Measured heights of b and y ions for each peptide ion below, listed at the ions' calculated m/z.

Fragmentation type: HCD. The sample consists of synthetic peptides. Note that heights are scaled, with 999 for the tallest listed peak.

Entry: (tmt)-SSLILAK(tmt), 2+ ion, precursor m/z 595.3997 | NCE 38
BEGIN PEAKS
317.2022:410 b(1)
376.2757:649 y(1)
404.2343:509 b(2)
447.3128:809 y(2)
517.3184:949 b(3)
560.3969:899 y(3)
630.4024:999 b(4)
673.4810:440 y(4)
743.4865:579 b(5)
786.5651:150 y(5)
814.5236:300 b(6)
873.5970:230 y(6)
END PEAKS

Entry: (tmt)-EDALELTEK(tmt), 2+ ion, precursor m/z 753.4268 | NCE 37
BEGIN PEAKS
359.2128:260 b(1)
376.2757:480 y(1)
474.2397:999 b(2)
505.3183:260 y(2)
545.2769:509 b(3)
606.3660:370 y(3)
658.3609:430 b(4)
719.4501:330 y(4)
787.4035:749 b(5)
848.4927:230 y(5)
900.4876:310 b(6)
961.5767:140 y(6)
1001.5353:150 b(7)
1032.6139:250 y(7)
1130.5779:120 b(8)
1147.6407:140 y(8)
END PEAKS

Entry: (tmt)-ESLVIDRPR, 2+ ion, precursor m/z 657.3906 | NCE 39
BEGIN PEAKS
175.1190:461 y(1)
272.1717:884 y(2)
359.2128:538 b(1)
428.2728:999 y(3)
446.2448:346 b(2)
478.2878:96 y(8)++
521.8083:307 b(7)++
543.2997:38 y(4)
559.3289:557 b(3)
570.3347:211 b(8)++
656.3839:96 y(5)
658.3973:672 b(4)
755.4523:77 y(6)
771.4814:211 b(5)
868.5363:38 y(7)
886.5083:941 b(6)
955.5684:115 y(8)
1042.6094:77 b(7)
END PEAKS

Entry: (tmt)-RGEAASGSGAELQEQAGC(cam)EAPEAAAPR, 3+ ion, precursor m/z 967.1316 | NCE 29
BEGIN PEAKS
175.1190:40 y(1)
272.1717:220 y(2)
286.6713:20 b(3)++
343.2088:150 y(3)
356.1928:90 y(7)++
357.7084:30 b(5)++
386.2713:40 b(1)
401.2245:20 b(6)++
414.2459:110 y(4)
429.7352:10 b(7)++
443.2928:10 b(2)
473.2512:40 b(8)++
485.2831:230 y(5)
501.7619:100 b(9)++
537.2805:160 b(10)++
572.3354:50 b(3)
601.8018:789 b(11)++
614.3256:50 y(6)
643.3725:30 b(4)
658.3438:390 b(12)++
664.3066:10 y(13)++
711.3784:809 y(7)
714.4096:60 b(5)
722.3731:669 b(13)++
782.4155:430 y(8)
786.8944:679 b(14)++
801.4417:40 b(6)
850.9237:759 b(15)++
858.4631:30 b(7)
886.4423:400 b(16)++
911.4581:270 y(9)
914.9530:140 b(17)++
945.4951:50 b(8)
994.9683:130 b(18)++
1002.5166:60 b(9)
1059.4896:290 b(19)++
1071.4888:230 y(10)
1073.5537:130 b(10)
1095.0082:260 b(20)++
1128.5103:999 y(11)
1199.5474:779 y(12)
1202.5963:400 b(11)
1208.0558:90 b(22)++
1243.5743:70 b(23)++
1279.0929:70 b(24)++
1314.6115:70 b(25)++
1315.6804:230 b(12)
1327.6060:300 y(13)
1363.1379:20 b(26)++
1443.7389:140 b(13)
1456.6486:300 y(14)
1572.7815:140 b(14)
1584.7072:110 y(15)
1697.7911:30 y(16)
1700.8401:40 b(15)
1771.8772:20 b(16)
1828.8987:20 b(17)
END PEAKS

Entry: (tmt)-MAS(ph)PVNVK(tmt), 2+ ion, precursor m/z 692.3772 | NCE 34
BEGIN PEAKS
361.2107:450 b(1)
376.2757:539 y(1)
432.2478:340 b(2)
475.3441:220 y(2)
589.3871:370 y(3)
599.2462:20 b(3)
688.4555:60 y(4)
785.5082:999 y(5)
795.3674:30 b(5)
909.4103:20 b(6)
1008.4787:20 b(7)
END PEAKS

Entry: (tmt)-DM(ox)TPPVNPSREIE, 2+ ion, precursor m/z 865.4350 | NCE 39
BEGIN PEAKS
148.0604:50 y(1)
261.1445:20 y(2)
345.1971:999 b(1)
492.2325:120 b(2)
546.2882:100 y(4)
569.2986:50 y(10)++
593.2802:140 b(3)
633.3203:30 y(5)
730.3730:230 y(6)
735.3665:40 b(11)++
844.4159:110 y(7)
886.4542:50 b(6)
943.4843:30 y(8)
1000.4971:70 b(7)
1040.5371:150 y(9)
1137.5898:809 y(10)
1238.6376:100 y(11)
END PEAKS

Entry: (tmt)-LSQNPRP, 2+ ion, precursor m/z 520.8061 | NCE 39
BEGIN PEAKS
116.0706:260 y(1)
272.1717:140 y(2)
343.2543:300 b(1)
369.2245:350 y(3)
430.2863:180 b(2)
463.2745:699 b(6)++
483.2674:80 y(4)
558.3448:669 b(3)
611.3260:60 y(5)
672.3878:999 b(4)
698.3580:420 y(6)
769.4406:80 b(5)
END PEAKS

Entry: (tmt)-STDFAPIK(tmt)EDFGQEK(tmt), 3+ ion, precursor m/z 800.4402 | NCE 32
BEGIN PEAKS
317.2022:110 b(1)
376.2757:200 y(1)
418.2499:50 b(2)
505.3183:90 y(2)
533.2769:619 b(3)
633.3769:50 y(3)
659.8922:180 b(8)++
680.3453:190 b(4)
690.3984:190 y(4)
719.9008:140 y(8)++
724.4135:180 b(9)++
751.3824:330 b(5)
781.9269:999 b(10)++
824.9692:529 y(10)++
837.4668:569 y(5)
848.4351:20 b(6)
855.4612:130 b(11)++
860.4877:160 y(11)++
883.9719:60 b(12)++
934.0219:579 y(12)++
948.0012:90 b(13)++
952.4937:140 y(6)
961.5192:50 b(7)
991.5354:70 y(13)++
1012.5225:130 b(14)++
1042.0592:110 y(14)++
1081.5364:120 y(7)
1438.7942:20 y(8)
1562.8467:30 b(10)
1648.9310:30 y(10)
1709.9150:30 b(11)
END PEAKS

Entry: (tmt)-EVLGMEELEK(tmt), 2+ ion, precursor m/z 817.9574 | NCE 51
BEGIN PEAKS
359.2128:999 b(1)
376.2757:100 y(1)
458.2812:300 b(2)
505.3183:40 y(2)
571.3653:110 b(3)
618.4024:20 y(3)
628.3867:170 b(4)
759.4272:40 b(5)
888.4698:20 b(6)
END PEAKS

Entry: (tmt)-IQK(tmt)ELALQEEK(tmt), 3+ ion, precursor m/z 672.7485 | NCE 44
BEGIN PEAKS
343.2543:500 b(1)
376.2757:549 y(1)
414.7890:190 b(3)++
471.3128:320 b(2)
479.3103:999 b(4)++
505.3183:390 y(2)
535.8524:639 b(5)++
571.3709:549 b(6)++
627.9129:160 b(7)++
634.3609:330 y(3)
691.9422:100 b(8)++
756.4635:60 b(9)++
762.4195:210 y(4)
828.5707:50 b(3)
837.4955:40 y(10)++
875.5035:180 y(5)
946.5406:120 y(6)
957.6133:160 b(4)
1059.6248:60 y(7)
1070.6974:110 b(5)
1141.7345:80 b(6)
1254.8186:30 b(7)
END PEAKS

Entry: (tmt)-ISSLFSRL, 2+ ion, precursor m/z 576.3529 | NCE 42
BEGIN PEAKS
132.1019:60 y(1)
288.2030:90 y(2)
343.2543:420 b(1)
375.2350:70 y(3)
430.2863:230 b(2)
510.8056:230 b(7)++
517.3184:849 b(3)
630.4024:999 b(4)
635.3875:50 y(5)
722.4196:70 y(6)
777.4708:340 b(5)
809.4516:410 y(7)
864.5028:210 b(6)
END PEAKS

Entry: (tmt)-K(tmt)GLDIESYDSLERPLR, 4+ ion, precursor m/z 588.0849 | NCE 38
BEGIN PEAKS
175.1190:320 y(1)
271.1821:200 y(4)++
288.2030:30 y(2)
294.2177:40 b(1)++
322.7284:60 b(2)++
335.7034:10 y(5)++
379.2704:60 b(3)++
385.2558:220 y(3)
392.2454:10 y(6)++
435.7614:999 y(7)++
436.7839:899 b(4)++
493.3260:160 b(5)++
541.3569:40 y(4)
557.8472:360 b(6)++
574.8066:10 y(9)++
601.3633:310 b(7)++
618.3226:120 y(10)++
655.6946:30 b(13)+++
682.8950:50 b(8)++
725.7402:120 b(15)+++
739.3859:260 y(12)++
740.4084:579 b(9)++
783.9244:90 b(10)++
796.8994:50 y(13)++
840.4664:20 b(11)++
870.5156:40 y(7)
872.5605:20 b(4)
881.9521:40 y(15)++
904.9877:30 b(12)++
END PEAKS

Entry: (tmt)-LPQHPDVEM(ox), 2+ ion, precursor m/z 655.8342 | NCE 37
BEGIN PEAKS
166.0532:120 y(1)
295.0958:50 y(2)
343.2543:509 b(1)
353.2159:220 b(4)++
394.1642:30 y(3)
401.7423:20 b(5)++
440.3070:60 b(2)
459.2558:859 b(6)++
508.7899:120 b(7)++
509.1912:10 y(4)
568.3656:999 b(3)
573.3113:120 b(8)++
606.2440:140 y(5)
705.4245:639 b(4)
743.3029:20 y(6)
917.5042:90 b(6)
968.4142:20 y(8)
1016.5726:10 b(7)
END PEAKS